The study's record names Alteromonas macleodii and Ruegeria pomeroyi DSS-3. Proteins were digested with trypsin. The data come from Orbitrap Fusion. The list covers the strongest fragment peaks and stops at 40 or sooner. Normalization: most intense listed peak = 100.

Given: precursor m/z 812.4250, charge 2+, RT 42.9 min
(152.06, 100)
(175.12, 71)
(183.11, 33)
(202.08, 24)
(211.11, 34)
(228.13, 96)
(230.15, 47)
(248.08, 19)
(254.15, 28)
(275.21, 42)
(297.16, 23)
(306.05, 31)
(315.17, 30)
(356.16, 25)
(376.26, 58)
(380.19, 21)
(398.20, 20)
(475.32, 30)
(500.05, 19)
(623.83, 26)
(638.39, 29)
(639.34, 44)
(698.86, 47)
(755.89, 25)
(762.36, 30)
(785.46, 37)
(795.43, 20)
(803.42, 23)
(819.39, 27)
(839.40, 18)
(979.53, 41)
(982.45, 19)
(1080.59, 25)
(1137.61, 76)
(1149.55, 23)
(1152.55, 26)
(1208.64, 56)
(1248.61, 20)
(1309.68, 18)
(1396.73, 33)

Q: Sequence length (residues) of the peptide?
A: Its length is 15 residues.

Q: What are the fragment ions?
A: y2 +KK 275.21, y3 +T 376.26, y4 +V 475.32, y5 +Y 638.39, y6 +F 785.46, y9 +TGH 1080.59, y10 +G 1137.61, y11 +A 1208.64, y12 +T 1309.68, y13 +S 1396.73, y13^2+ 698.86, y14^2+ +N 755.89, b2 +LN 228.13, b3 +S 315.17, b9 839.40, b12 +FYV 1248.61, b2-NH3 211.11, b3-H2O 297.16, b4-H2O 398.20, parent-H2O^2+ 803.42, internal-NS 202.08, internal-TK 230.15

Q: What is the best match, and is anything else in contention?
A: LNSTAGTGHFYVTKK (0.99)

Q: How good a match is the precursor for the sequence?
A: -3.8 ppm, based on a calculated m/z of 812.4281.